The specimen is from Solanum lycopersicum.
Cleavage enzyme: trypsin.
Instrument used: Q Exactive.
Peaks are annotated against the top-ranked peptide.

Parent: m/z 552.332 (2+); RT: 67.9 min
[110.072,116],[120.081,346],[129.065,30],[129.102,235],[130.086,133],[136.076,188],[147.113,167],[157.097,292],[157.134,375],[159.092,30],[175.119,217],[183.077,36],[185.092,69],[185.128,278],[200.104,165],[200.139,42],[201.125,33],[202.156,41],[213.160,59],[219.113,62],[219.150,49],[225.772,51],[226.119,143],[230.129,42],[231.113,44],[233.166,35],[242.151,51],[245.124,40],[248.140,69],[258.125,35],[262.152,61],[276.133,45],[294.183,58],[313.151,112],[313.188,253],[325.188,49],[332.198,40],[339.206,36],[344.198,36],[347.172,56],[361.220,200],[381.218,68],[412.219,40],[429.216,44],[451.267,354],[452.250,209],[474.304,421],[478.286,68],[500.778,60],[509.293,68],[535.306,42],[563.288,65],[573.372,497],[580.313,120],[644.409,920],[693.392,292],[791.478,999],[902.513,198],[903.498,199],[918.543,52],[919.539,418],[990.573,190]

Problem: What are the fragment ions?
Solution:
y1 +R: 175.119
y2 +S: 262.152
y3 +V: 361.220
y4 +I: 474.304
y5 +V: 573.372
y6 +A: 644.409
y7 +F: 791.478
y8 +Q: 919.539
y9 +A: 990.573
b2 +LA: 185.128
b3 +Q: 313.188
y2-NH3: 245.124
y8-NH3: 902.513
y8-H2O++: 451.267
a2: 157.134
int AQ: 200.104
int VI: 213.160
int FA: 219.113
int QF-CO: 248.140
int QF: 276.133
int AQF: 347.172
imm. F: 120.081

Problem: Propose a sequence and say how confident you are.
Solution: LAQFAVIVSR
Reliability: 99%

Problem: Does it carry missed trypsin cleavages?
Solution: No missed cleavages.

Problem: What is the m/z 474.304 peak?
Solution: m/z 474.304 represents y4, namely the last 4 residues (IVSR), charge 1+.